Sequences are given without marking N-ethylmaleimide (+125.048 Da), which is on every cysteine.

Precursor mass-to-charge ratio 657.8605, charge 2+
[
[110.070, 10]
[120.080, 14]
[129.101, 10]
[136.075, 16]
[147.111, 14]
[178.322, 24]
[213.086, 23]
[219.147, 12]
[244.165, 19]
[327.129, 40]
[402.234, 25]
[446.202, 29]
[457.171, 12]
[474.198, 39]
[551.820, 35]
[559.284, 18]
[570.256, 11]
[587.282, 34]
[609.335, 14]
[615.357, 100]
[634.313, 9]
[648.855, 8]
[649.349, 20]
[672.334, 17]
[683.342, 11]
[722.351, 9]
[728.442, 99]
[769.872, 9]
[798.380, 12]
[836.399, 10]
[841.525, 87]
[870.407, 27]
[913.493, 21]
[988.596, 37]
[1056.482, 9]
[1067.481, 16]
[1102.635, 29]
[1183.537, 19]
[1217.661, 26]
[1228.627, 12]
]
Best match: PDNFLIGRPGTK
Confidence: confident, 99%
Also possible: none
Molecular formula: C59H95N17O17
Calculated mass: 1313.7092 Da
Precursor mass error: -2.1 ppm
Explained intensity: 77%
Bond coverage: 8 of 11
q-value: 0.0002
Observed mass: 1313.706 Da
Annotation: 120.080 (Imm-F), 129.101 (y1-H2O), 147.111 (y1), 213.086 (b2), 327.129 (b3), 402.234 (y4), 446.202 (a4), 457.171 (b4-NH3), 474.198 (b4), 551.820 (y10²⁺), 559.284 (a5), 570.256 (b5-NH3), 587.282 (b5), 609.335 (y11²⁺), 615.357 (y6), 648.855 (precursor-H2O²⁺), 649.349 (precursor-NH3²⁺), 683.342 (b6-NH3), 728.442 (y7), 841.525 (y8), 913.493 (b8), 988.596 (y9), 1102.635 (y10), 1217.661 (y11)

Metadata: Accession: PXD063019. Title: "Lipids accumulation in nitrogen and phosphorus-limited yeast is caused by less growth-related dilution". Species listed for the study: Yarrowia lipolytica and Rhodotorula toruloides. The sample: strain: IFO0880; material: cells; method: label-free data-dependent acquisition, Orbitrap Fusion Lumos. Protease: trypsin. Fragmentation technique: HCD.